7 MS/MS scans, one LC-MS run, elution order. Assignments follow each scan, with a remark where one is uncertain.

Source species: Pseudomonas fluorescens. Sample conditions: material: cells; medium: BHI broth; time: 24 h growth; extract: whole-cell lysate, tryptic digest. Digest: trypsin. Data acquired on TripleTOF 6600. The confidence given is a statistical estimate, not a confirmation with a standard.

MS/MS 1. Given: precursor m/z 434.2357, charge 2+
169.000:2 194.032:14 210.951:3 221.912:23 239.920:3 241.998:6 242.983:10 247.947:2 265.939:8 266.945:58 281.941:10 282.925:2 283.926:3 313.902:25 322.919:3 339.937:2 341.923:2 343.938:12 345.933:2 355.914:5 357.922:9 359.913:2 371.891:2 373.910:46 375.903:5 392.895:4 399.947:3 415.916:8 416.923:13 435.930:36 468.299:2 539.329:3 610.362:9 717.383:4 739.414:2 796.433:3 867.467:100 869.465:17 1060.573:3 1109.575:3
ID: AGEAALHAK
Conf.: fairly high
Explained peaks:
- y4, 468.30
- y5, 539.33
- y6, 610.36
- y7, 739.41
- y8, 796.43
- p, 867.47

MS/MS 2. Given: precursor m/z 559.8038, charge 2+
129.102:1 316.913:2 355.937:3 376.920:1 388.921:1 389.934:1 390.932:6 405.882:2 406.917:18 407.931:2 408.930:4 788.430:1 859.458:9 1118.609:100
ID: MKANELREK
Conf.: fairly high
Explained peaks:
- y1-H2O, 129.10
- y6, 788.43
- y7, 859.46

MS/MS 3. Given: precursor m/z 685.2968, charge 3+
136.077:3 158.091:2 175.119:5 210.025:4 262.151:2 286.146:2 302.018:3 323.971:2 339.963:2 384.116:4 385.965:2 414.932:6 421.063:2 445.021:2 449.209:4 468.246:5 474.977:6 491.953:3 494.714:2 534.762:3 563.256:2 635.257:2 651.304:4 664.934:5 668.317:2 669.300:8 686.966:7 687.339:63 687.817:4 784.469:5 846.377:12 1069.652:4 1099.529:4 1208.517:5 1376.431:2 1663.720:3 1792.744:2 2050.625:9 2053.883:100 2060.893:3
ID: GRGYEPADSRQSDEDESR
Conf.: fairly high
Explained peaks:
- b3 2+, 136.08
- y1-NH3, 158.09
- y1, 175.12
- y2, 262.15
- b5, 563.26
- y5, 635.26
- b8, 846.38
- y10, 1208.52
- b15, 1663.72
- b16, 1792.74
- p, 2053.88

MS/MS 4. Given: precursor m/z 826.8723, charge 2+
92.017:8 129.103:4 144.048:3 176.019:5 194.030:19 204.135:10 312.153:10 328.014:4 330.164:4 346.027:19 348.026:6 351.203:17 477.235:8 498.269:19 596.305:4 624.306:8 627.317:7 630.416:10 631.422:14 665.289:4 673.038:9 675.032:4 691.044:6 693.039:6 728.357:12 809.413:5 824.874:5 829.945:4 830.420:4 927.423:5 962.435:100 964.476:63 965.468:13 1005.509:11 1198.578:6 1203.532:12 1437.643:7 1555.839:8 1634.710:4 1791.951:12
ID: GGTPHFEYVAGEC[+57.0215]TK
Conf.: fairly high
Explained peaks:
- y1-H2O, 129.10
- y6, 665.29
- y8, 927.42
- y10, 1203.53
- y12, 1437.64

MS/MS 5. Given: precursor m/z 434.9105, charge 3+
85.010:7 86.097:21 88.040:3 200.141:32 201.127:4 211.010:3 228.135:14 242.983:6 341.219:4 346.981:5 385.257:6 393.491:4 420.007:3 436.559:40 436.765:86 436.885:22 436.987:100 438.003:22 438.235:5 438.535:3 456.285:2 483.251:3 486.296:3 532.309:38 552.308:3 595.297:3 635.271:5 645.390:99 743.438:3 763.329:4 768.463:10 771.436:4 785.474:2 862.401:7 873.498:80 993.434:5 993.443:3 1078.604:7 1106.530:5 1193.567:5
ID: FRELEAATLPR
Conf.: low
Other candidates: FRELEAATIPR [very low]
Leucine and isoleucine cannot be told apart here.
Explained peaks (first sequence):
- L/I immonium, 86.10
- y3, 385.26
- y4, 486.30

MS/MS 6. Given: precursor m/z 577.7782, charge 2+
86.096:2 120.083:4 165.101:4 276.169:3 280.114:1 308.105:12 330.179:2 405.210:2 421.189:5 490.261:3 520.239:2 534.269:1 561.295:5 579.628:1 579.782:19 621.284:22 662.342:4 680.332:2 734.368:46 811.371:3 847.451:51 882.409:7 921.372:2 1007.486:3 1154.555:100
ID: FC[+57.0215]IITDETR
Conf.: high
Explained peaks:
- L/I immonium, 86.10
- F immonium, 120.08
- y2, 276.17
- a2, 280.11
- b2, 308.11
- y3, 405.21
- b3, 421.19
- y4, 520.24
- b4, 534.27
- y5, 621.28
- y6, 734.37
- y7, 847.45
- y8, 1007.49
- p, 1154.56

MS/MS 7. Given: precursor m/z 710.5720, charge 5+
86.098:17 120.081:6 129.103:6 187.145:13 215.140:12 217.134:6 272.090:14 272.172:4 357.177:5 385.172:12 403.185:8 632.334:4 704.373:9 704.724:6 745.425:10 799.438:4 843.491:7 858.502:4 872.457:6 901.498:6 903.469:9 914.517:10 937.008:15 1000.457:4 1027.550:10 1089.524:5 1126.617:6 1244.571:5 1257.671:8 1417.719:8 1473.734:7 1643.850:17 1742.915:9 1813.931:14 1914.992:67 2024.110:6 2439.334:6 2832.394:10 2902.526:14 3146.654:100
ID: DSSIPFSYIADGSGKPVGYSHDIQLAVVEQLKK
Conf.: low
Explained peaks:
- L/I immonium, 86.10
- F immonium, 120.08
- y1-H2O, 129.10
- b3-H2O, 272.09
- internal DIQ, 357.18
- b4-H2O, 385.17
- b4, 403.19
- y16 2+, 914.52
- y18, 2024.11
- y27, 2902.53
- y29, 3146.65